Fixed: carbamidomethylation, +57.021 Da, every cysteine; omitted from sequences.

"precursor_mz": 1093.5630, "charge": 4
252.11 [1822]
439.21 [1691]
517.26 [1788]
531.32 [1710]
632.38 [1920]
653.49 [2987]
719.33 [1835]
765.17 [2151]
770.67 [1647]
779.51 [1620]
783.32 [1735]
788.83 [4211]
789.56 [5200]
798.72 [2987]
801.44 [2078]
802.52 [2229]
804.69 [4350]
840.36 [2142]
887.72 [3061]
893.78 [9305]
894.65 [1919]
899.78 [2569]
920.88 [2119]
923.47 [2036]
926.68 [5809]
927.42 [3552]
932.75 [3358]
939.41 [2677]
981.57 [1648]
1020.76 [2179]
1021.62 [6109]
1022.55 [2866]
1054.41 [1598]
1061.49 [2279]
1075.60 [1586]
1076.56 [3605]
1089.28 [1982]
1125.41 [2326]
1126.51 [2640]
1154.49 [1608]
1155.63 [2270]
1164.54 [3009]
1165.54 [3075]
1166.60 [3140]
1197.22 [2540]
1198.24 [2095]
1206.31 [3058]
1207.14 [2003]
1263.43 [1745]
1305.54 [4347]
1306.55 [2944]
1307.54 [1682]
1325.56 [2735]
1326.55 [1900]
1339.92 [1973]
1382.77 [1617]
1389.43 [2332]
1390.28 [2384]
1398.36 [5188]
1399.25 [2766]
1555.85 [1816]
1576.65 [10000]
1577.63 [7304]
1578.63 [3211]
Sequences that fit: unknown

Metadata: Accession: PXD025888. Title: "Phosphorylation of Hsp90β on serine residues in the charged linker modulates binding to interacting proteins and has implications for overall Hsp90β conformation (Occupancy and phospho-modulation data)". Biological source: Homo sapiens. Acquisition was done on Orbitrap Fusion. Fragment m/z values are accurate only to about 0.5.